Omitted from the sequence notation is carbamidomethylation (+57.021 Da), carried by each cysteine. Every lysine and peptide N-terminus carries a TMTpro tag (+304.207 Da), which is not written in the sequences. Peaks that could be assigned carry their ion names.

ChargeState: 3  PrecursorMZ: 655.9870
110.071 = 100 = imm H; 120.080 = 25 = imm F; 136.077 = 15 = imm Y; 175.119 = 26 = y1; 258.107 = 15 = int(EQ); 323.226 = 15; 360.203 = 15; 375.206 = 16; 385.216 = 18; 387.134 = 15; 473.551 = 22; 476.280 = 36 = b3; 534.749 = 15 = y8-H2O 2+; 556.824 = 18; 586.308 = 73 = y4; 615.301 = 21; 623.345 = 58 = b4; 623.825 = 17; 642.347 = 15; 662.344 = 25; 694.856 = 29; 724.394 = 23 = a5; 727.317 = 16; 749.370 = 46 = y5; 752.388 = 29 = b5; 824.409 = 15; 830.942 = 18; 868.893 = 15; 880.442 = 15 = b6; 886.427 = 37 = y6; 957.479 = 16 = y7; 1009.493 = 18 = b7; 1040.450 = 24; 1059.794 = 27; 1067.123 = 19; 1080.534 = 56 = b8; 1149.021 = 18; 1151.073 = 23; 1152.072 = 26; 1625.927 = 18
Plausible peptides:
* GGGFEQEAHYPQWR	very high
Modified residues: only the fixed ones
Chemical formula: C83[13C]7H125N23[15N]2O25
Monoisotopic mass: 1964.9454 Da
Error: -3.2 ppm
Explained intensity: 57%
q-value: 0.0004
Source protein: Myotubularin-related protein 9 (MTMR9, Q96QG7)
Position in protein: 249-262
Protein's organism: Homo sapiens
Measured neutral mass: 1964.939 Da
Residues the ladder does not order: G1-G3, P11-W13

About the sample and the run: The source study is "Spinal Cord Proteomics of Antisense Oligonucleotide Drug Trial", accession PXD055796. Species of origin: Homo sapiens. Recorded for this sample: run type: fraction series; material: spinal cord tissue; extract: high-pH reversed-phase peptide fraction; fraction: 62. Digestion: trypsin. Instrument used: Orbitrap Astral. Fragmentation used: HCD.